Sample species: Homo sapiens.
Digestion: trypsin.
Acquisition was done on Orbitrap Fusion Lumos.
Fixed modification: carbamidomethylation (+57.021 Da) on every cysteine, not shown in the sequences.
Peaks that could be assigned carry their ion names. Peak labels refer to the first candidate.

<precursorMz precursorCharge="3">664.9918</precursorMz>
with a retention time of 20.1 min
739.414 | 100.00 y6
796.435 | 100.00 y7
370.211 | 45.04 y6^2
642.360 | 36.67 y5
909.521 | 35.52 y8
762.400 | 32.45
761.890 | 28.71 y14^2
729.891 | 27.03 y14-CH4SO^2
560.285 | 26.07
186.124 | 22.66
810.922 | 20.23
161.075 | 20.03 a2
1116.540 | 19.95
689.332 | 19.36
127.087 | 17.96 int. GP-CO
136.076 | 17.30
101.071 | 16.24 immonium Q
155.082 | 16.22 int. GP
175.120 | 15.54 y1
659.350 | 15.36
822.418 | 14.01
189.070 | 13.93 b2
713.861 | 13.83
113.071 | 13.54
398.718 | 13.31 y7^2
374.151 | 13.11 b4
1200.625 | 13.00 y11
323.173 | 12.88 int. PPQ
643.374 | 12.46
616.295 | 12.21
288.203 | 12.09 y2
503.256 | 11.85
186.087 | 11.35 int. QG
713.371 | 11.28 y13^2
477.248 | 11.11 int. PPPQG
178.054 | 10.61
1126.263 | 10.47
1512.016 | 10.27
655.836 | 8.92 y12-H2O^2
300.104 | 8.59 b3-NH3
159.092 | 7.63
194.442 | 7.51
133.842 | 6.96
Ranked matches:
1. GMQGPPPQGSM[Oxidation]LGPPQELR (prob. 0.99)
Bonds covered: 11 of 18
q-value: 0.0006
Source protein: pre-mRNA 3' end processing protein WDR33 (WDR33, Q9C0J8)
Location: 835-853
Precursor neutral mass: 1991.954 Da
Residues whose order the peaks leave open: G1-M2, Q3-G4, P7-Q8, G9-M11, P15-E17